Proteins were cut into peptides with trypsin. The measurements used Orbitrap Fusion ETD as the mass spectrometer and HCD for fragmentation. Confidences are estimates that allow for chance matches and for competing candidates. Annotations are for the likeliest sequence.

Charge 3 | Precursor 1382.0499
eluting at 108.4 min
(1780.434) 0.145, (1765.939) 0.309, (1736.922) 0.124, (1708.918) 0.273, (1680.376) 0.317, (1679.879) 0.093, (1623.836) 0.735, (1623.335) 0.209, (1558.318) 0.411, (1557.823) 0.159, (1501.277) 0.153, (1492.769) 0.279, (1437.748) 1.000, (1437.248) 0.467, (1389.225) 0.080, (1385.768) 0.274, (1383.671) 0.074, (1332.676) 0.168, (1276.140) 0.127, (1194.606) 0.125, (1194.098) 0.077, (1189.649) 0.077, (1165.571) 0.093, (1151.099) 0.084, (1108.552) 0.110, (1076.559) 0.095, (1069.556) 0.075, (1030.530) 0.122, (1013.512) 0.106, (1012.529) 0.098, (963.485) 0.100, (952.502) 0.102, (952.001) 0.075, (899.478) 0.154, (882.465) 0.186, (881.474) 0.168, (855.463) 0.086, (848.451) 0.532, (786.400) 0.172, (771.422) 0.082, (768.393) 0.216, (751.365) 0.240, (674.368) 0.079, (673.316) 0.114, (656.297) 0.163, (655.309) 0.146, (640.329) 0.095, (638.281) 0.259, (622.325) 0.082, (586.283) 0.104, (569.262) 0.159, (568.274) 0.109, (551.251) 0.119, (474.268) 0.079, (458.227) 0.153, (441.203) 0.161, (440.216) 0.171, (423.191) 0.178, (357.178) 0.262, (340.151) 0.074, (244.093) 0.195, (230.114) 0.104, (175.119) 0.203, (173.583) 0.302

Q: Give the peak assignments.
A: y_1+ 175.119; y_4+ 474.268; y_8+ 848.451; y_9+ 963.485; y_10+ 1076.559; y_11+ 1189.649; y_13+ 1385.768; y_16+ 1708.918; y_17+ 1765.939; y_18++ 952.001; y_22++ 1194.098; y_26++ 1437.248; y_27++ 1501.277; y_28++ 1557.823; y_29++ 1623.335; y_30++ 1679.879; b_2+ 244.093; b_3+ 357.178; b_4+ 458.227; b_5+ 586.283; b_6+ 673.316; b_7+ 786.400; b_8+ 899.478; b_9+ 1030.530; y_27-NH3++ 1492.769; b_3-NH3+ 340.151; b_4-H2O+ 440.216; b_4-NH3+ 441.203; b_5-H2O+ 568.274; b_5-NH3+ 569.262; b_6-H2O+ 655.309; b_6-NH3+ 656.297; b_7-H2O+ 768.393; b_8-H2O+ 881.474; b_8-NH3+ 882.465; b_9-H2O+ 1012.529; b_9-NH3+ 1013.512; internal-TQ 230.114; y_18++ iso1 952.502; y_22++ iso1 1194.606; y_26++ iso1 1437.748; y_28++ iso1 1558.318; y_29++ iso1 1623.836; y_30++ iso1 1680.376

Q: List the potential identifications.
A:
#1 QDLTQSLIMIQPILYSYSFHGPPEPVLLDSSSILADR - high

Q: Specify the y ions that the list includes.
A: y1, y4, y8, y9, y10, y11, y13, y16, y17, y18, y22, y26, y27, y28, y29 and y30.